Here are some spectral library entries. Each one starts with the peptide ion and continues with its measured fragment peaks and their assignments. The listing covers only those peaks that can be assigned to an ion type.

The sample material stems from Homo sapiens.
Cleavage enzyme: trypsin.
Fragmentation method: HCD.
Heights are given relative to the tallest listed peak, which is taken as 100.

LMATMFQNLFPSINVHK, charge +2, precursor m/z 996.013
110.072 9 imm. H
120.081 14 imm. F
129.102 6 y1-H2O
147.113 5 y1
217.137 16 a2
245.132 20 b2
266.162 10 y2-H2O
267.148 8 y2-NH3
276.134 6 int(FQ)
284.172 24 y2
286.122 13 int(MAT-H2O)
304.133 10 int(MAT)
316.169 8 b3
383.239 6 y3
399.207 15 b4-H2O
412.220 7 int(PSIN)
417.216 12 b4
472.259 9 int(NLFP)
497.284 21 y4
503.263 5 int(FQNL)
511.288 13 int(PSINV)
530.244 6 b5-H2O
648.347 14 int(PSINVH)
677.316 5 b6-H2O
697.405 8 y6
776.444 9 y7-H2O
794.452 100 y7
923.505 5 y8-H2O
941.521 50 y8
1050.505 7 b9
1054.606 16 y9
1151.623 7 y10-NH3
1168.649 25 y10
1279.681 17 y11-NH3
1296.711 10 y11
1443.773 19 y12
ID confidence: near certain

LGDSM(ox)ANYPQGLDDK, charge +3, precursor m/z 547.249
129.103 10 y1-H2O
136.076 100 imm. Y
143.118 4 a2
147.113 12 y1
171.113 8 b2
186.088 4 int(AN)
226.120 23 int(PQ)
244.131 4 y2-H2O
262.142 41 y2
283.141 4 int(PQG)
378.179 5 y7-NH3 2+
386.697 44 y7 2+
490.254 8 y4
511.253 23 int(PQGLD)
520.207 13 b5
573.233 4 b6-H2O
591.242 9 b6
626.279 13 int(PQGLDD)
657.319 7 y6-H2O
658.307 29 y6-NH3
675.333 17 y6
687.281 10 b7-H2O
688.263 19 b7-NH3
705.289 22 b7
772.387 98 y7
851.331 3 b8-NH3
935.449 5 y8
ID confidence: near certain

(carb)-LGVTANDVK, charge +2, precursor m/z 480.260
72.082 62 imm. V
74.061 5 imm. T
84.082 16 imm. K-NH3
86.097 87 imm. L/I
87.056 4 imm. N
129.103 100 a1
130.087 7 y1-NH3
145.097 4 int(TA-CO)
147.113 17 y1
155.082 1 int(TA-H2O)
157.098 39 b1
173.093 9 int(TA)
173.129 7 int(VT-CO)
201.124 6 int(VT)
214.119 45 b2
228.172 3 y2-H2O
230.077 6 int(ND)
240.135 3 int(GVT-H2O)
246.182 24 y2
258.145 6 int(GVT)
285.192 9 a3
287.136 4 int(TAN)
301.114 8 int(AND)
313.187 2 b3
329.144 4 int(NDV)
361.210 7 y3
400.184 2 int(ANDV)
402.163 18 int(TAND)
458.227 3 y4-NH3
475.252 9 y4
546.290 11 y5
629.322 2 y6-H2O
630.308 2 y6-NH3
647.337 33 y6
746.403 3 y7
786.401 2 y8-NH3
803.427 16 y8
ID confidence: near certain

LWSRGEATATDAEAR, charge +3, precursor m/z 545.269
102.056 42 imm. E
112.087 12 imm. R-NH3
145.097 24 int(AT-CO)
155.082 21 int(AT-H2O)
158.093 18 y1-NH3
159.092 41 imm. W
173.093 20 int(AT)
175.119 76 y1
189.087 14 int(TD-CO)
201.087 19 int(EA)
217.082 17 int(TD)
246.156 100 y2
272.175 31 a2
300.171 15 b2
375.199 21 y3
446.236 96 y4
561.264 76 y5
658.813 21 y13-H2O 2+
662.309 84 y6
667.819 43 y13 2+
729.367 36 b6
733.348 41 y7
751.852 24 y14-H2O 2+
760.862 28 y14 2+
800.409 26 b7
834.403 13 y8
883.446 23 b8-H2O
901.456 15 b8
972.483 13 b9
ID confidence: near certain